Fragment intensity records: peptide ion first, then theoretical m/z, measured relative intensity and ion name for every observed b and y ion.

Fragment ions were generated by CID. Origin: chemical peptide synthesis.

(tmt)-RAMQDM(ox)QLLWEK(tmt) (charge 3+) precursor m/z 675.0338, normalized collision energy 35
346.202 10 y3++
376.276 100 y1
489.739 20 b6++
505.318 170 y2
523.316 10 y6++
553.768 150 b7++
596.833 50 y7++
610.310 300 b8++
654.347 999 y8++
666.852 90 b9++
691.398 280 y3
759.892 80 b10++
804.482 110 y4
824.413 60 b11++
917.566 40 y5
1106.528 10 b7
1219.612 20 b8
1332.697 10 b9

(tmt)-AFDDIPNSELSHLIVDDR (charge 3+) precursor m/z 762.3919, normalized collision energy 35
290.146 270 y2
301.207 10 b1
365.708 10 y6++
405.173 30 y3
434.238 40 y7++
448.276 40 b2
477.754 30 y8++
504.241 90 y4
534.296 90 y9++
563.303 360 b3
598.817 50 y10++
617.325 310 y5
642.333 80 y11++
678.330 509 b4
699.355 60 y12++
730.409 360 y6
747.881 400 y13++
778.383 150 b12++
791.414 549 b5
804.423 260 y14++
834.925 360 b13++
861.936 30 y15++
867.468 150 y7
891.467 280 b14++
919.450 30 y16++
941.001 100 b15++
954.500 200 y8
992.984 20 y17++
998.515 999 b16++
1002.509 50 b7
1056.028 220 b17++
1067.584 110 y9
1089.541 10 b8
1196.627 30 y10
1218.584 60 b9
1283.659 20 y11
1331.668 60 b10
1397.702 10 y12
1418.700 50 b11
1494.755 40 y13

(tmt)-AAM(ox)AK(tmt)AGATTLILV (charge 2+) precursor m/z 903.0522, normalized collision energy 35
301.207 30 b1
372.244 20 b2
519.280 10 b3
538.320 20 b7++
558.386 30 y5
573.839 30 b8++
590.317 20 b4
624.363 40 b9++
643.916 50 y11++
659.434 70 y6
674.887 230 b10++
717.434 70 y12++
730.471 70 y7
731.429 440 b11++
752.952 10 y13++
787.492 899 y8
844.513 999 b13++
858.529 40 y9
947.575 10 b5
1018.612 20 b6
1146.671 10 b8

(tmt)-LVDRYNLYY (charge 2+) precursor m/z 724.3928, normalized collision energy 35
343.254 110 b1
345.145 50 y2
357.229 40 b4++
442.323 60 b2
495.782 190 b6++
552.324 300 b7++
553.269 90 y8++
557.350 380 b3
633.856 999 b8++
713.451 20 b4
891.436 430 y6
990.557 50 b6
1006.463 70 y7
1103.641 100 b7
1105.531 160 y8
1266.704 30 b8

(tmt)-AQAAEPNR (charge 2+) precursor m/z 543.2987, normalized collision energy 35
175.119 80 y1
301.207 80 b1
386.215 699 y3
429.266 90 b2
500.303 110 b3
515.257 30 y4
571.340 130 b4
586.294 60 y5
657.331 70 y6
700.383 999 b5
785.390 90 y7
911.478 110 b7

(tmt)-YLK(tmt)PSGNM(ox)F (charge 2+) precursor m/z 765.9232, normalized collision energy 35
313.122 30 y2
393.234 230 b1
427.165 10 y3
480.818 10 b4++
484.186 10 y4
506.318 210 b2
524.334 130 b5++
552.845 90 b6++
569.810 30 y8++
571.218 40 y5
609.866 430 b7++
668.271 609 y6
683.384 589 b8++
863.576 999 b3
1025.529 180 y7
1047.660 30 b5
1104.682 30 b6
1138.613 200 y8
1218.725 30 b7

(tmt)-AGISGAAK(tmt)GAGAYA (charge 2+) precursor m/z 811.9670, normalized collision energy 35
301.207 90 b1
358.229 20 b2
469.269 20 y8++
471.313 100 b3
509.235 50 y6
533.298 30 y10++
557.853 60 b8++
558.345 140 b4
586.364 100 b9++
615.366 50 b5
621.882 130 b10++
633.356 30 y12++
650.393 250 b11++
661.867 50 y13++
686.403 430 b6
757.441 70 b7
767.443 999 b13++
866.493 50 y7
937.530 60 y8
1008.568 40 y9
1065.589 50 y10
1114.698 10 b8
1152.621 70 y11
1322.727 60 y13

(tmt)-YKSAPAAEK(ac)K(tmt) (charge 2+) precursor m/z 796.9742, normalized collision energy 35
376.276 300 y1
388.729 20 b5++
424.247 20 b6++
457.779 20 y6++
493.298 30 y7++
521.328 320 b2
524.287 20 b8++
536.814 10 y8++
546.381 559 y2
600.861 20 y9++
608.361 300 b3
609.340 290 b9++
675.424 180 y3
679.398 659 b4
746.461 220 y4
776.450 210 b5
817.498 60 y5
847.488 110 b6
914.551 999 y6
918.525 170 b7
985.588 230 y7
1047.567 330 b8
1072.620 539 y8
1217.673 190 b9

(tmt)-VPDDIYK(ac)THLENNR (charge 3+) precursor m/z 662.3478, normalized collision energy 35
289.162 40 y2
323.169 20 y5++
329.239 340 b1
391.699 270 y6++
403.205 200 y3
426.291 20 b2
442.223 250 y7++
527.275 300 y8++
532.247 739 y4
541.318 270 b3
551.803 100 b7++
602.327 190 b8++
608.807 380 y9++
645.331 999 y5
656.345 949 b4
665.349 20 y10++
670.856 290 b9++
722.863 290 y11++
727.398 350 b10++
769.429 490 b5
780.376 40 y12++
782.390 709 y6
791.919 240 b11++
828.902 759 y13++
848.941 180 b12++
883.438 999 y7
905.962 420 b13++
932.493 290 b6
1053.544 200 y8
1102.598 170 b7
1203.646 140 b8
1216.607 60 y9
1340.705 10 b9

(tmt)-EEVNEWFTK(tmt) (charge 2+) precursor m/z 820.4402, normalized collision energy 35
359.213 404 b1
376.276 680 y1
477.323 595 y2
488.255 957 b2
576.816 42 y7++
587.324 553 b3
624.392 893 y3
701.367 574 b4
810.471 999 y4
830.409 872 b5
939.514 340 y5
1016.489 701 b6
1053.557 765 y6
1152.625 680 y7
1163.557 510 b7
1264.605 404 b8
1281.668 404 y8